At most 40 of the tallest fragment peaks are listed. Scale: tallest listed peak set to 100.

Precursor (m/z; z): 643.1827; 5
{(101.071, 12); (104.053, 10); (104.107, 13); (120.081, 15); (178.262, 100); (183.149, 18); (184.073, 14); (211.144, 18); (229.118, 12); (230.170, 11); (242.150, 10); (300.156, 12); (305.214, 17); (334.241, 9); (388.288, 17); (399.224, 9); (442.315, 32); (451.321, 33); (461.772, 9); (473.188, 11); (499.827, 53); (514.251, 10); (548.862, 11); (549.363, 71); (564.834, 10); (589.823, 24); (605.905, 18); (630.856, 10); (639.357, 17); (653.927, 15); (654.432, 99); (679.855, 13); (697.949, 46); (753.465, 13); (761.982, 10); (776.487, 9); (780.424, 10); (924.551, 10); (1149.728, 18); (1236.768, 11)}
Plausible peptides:
1. MTK(+304.21)DGLLDVVEALQSPLVDK(+304.21)K(+304.21) | very strong
Modifications: a TMTpro tag on K3, a TMTpro tag on K20 and a TMTpro tag on K21
Chemical formula: C125[13C]21H250N28[15N]6O42S
Monoisotopic mass: 3210.8719 Da
Precursor mass error: +1.6 ppm
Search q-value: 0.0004
Order not shown by the fragments: M1-D4, G5-D8, V10-L13
Ion assignments: {"451.321": "y1", "442.315": "y2^2", "499.827": "y3^2", "549.363": "y4^2", "605.905": "y5^2", "654.432": "y6^2", "697.949": "y7^2", "761.982": "y8^2", "780.424": "b4", "589.823": "b8^2", "639.357": "b9^2", "753.465": "y8-NH3^2", "183.149": "PL-CO internal", "211.144": "PL internal", "229.118": "LD internal", "242.150": "LQ internal", "300.156": "VEA internal", "399.224": "DGLL internal", "101.071": "imm(Q)", "104.053": "imm(M)", "305.214": "intact tag"}

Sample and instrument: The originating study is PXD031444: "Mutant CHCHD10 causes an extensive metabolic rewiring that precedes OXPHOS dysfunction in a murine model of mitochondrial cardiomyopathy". Source species: Mus musculus. Sample details: material: heart. Protein digestion was performed with trypsin. Instrument: Orbitrap Fusion Lumos; fragmentation: HCD.